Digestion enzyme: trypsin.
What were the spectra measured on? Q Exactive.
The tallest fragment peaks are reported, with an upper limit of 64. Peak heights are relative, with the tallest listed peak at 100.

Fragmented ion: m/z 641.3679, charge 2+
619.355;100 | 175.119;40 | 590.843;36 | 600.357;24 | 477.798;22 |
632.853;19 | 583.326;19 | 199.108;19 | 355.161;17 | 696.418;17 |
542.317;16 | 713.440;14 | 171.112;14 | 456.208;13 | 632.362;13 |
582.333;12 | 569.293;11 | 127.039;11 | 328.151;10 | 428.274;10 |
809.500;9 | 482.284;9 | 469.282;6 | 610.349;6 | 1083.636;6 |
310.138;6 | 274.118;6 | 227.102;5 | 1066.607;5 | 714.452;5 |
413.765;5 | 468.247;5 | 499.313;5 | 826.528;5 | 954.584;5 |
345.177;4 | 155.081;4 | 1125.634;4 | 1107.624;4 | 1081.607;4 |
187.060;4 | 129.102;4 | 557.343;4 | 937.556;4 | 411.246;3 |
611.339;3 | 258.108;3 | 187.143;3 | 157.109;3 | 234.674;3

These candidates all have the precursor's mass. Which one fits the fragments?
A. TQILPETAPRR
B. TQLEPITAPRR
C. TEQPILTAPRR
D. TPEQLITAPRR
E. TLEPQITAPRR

Best fit: D
b and y ions with a match: 6 for A, 8 for B, 11 for C, 17 for D and 8 for E.

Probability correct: 99%
Fragment annotation: 157.109 = y1-18, 171.112 = a2, 175.119 = y1, 199.108 = b2, 227.102 = internal PE, 258.108 = internal EQ, 310.138 = b3-18, 328.151 = b3, 355.161 = internal PEQ, 411.246 = y3-17, 413.765 = y7^2, 428.274 = y3, 456.208 = b4, 468.247 = internal PEQL, 469.282 = y8-17^2, 477.798 = y8^2, 482.284 = y4-17, 499.313 = y4, 542.317 = y9^2, 569.293 = b5, 582.333 = y10-17^2, 583.326 = y5-17, 590.843 = y10^2, 600.357 = y5, 632.362 = prec-18^2, 632.853 = prec-17^2, 696.418 = y6-17, 713.440 = y6, 809.500 = y7-17, 826.528 = y7, 937.556 = y8-17, 954.584 = y8, 1066.607 = y9-17, 1083.636 = y9, 1107.624 = b10